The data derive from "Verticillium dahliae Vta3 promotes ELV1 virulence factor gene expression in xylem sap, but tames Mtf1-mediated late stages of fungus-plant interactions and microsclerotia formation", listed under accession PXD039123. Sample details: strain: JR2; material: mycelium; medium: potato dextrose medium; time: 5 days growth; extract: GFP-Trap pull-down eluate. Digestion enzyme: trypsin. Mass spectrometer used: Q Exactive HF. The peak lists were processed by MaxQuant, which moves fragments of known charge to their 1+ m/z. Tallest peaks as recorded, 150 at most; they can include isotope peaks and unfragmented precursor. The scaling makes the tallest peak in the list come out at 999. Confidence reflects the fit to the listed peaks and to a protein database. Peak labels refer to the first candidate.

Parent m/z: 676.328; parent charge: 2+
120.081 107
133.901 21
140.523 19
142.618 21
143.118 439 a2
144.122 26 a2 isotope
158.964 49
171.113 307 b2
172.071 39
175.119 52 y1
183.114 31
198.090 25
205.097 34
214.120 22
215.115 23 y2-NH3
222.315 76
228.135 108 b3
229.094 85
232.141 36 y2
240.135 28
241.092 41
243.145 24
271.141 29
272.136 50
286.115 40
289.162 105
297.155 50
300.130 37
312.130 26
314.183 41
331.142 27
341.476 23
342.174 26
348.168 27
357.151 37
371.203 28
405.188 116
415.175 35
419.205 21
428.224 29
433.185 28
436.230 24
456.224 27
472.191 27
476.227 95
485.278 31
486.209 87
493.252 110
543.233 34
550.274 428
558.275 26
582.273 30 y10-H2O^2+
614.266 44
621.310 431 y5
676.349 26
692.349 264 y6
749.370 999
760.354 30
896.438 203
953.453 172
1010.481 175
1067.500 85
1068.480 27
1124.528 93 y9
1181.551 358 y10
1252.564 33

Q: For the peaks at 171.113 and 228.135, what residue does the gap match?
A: Gap: 57.022 | Match: glycine (G) | Residue mass: 57.021

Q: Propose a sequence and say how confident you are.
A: GIGREM[Oxidation]AM[Oxidation]ELGR
Est. probability: 0.95
Also possible: nothing close

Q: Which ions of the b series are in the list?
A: b2 and b3.

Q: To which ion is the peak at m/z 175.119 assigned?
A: What appears at m/z 175.119 is y1, namely the last residue (R), charge 1+.

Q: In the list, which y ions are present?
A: y1, y2, y5, y6, y9 and y10.

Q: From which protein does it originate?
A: Tetrahydroxynaphthalene reductase (BJF96_g3238, A0A2J8DAY2), residues 40 to 51.